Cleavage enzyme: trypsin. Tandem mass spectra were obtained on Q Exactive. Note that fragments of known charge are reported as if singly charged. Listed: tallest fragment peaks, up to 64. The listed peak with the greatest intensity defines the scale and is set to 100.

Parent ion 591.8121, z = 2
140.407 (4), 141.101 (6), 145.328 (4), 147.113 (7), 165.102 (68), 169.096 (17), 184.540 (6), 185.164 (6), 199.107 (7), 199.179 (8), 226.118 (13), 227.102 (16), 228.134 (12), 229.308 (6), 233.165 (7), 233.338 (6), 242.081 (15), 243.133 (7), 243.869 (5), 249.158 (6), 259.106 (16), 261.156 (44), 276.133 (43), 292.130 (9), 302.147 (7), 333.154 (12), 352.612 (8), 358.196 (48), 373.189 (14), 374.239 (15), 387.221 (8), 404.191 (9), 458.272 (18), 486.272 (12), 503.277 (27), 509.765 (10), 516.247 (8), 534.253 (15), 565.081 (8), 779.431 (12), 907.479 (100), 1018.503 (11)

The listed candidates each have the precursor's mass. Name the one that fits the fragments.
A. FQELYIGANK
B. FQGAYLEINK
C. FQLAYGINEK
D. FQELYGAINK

B = FQGAYLEINK.

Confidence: high, 99%
Ions assigned:
mz,ion
147.113,y1
228.134,internal IN
243.133,internal LE
259.106,b2-NH3
261.156,y2
276.133,b2
292.130,internal GAY
333.154,b3
374.239,y3
404.191,b4
503.277,y4
509.765,y9-NH3^2
779.431,y6
907.479,y8
1018.503,b9-H2O